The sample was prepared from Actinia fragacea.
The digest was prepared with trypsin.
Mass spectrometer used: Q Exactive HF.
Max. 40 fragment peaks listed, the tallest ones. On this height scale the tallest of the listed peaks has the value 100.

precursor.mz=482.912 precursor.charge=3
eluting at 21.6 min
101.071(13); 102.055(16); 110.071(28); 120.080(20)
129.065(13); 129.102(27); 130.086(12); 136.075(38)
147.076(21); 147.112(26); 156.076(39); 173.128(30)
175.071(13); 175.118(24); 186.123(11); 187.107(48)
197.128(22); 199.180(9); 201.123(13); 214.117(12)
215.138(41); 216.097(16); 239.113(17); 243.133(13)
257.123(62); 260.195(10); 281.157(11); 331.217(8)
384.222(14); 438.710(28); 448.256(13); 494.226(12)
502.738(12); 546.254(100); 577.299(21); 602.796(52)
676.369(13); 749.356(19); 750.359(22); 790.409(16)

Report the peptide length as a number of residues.
Length: 12 residues.

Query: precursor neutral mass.
1445.714 Da, found by subtracting 1.00728 from the m/z and multiplying the difference by 3.

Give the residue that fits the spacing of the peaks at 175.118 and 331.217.
They sit 156.099 apart, and that matches arginine (R) (residue mass 156.101).

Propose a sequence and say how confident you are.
{"ELLSQAEDTERR": 0.99}

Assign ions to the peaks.
  101.071 immonium Q
  102.055 a1
  175.118 y1
  215.138 a2
  243.133 b2
  281.157 y4++
  331.217 y2
  438.710 y7++
  494.226 y8-NH3++
  502.738 y8++
  546.254 y9++
  602.796 y10++

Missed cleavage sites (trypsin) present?
1, namely after R11.

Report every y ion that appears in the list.
y1, y2, y4, y7, y8, y9 and y10.

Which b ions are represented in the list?
b2.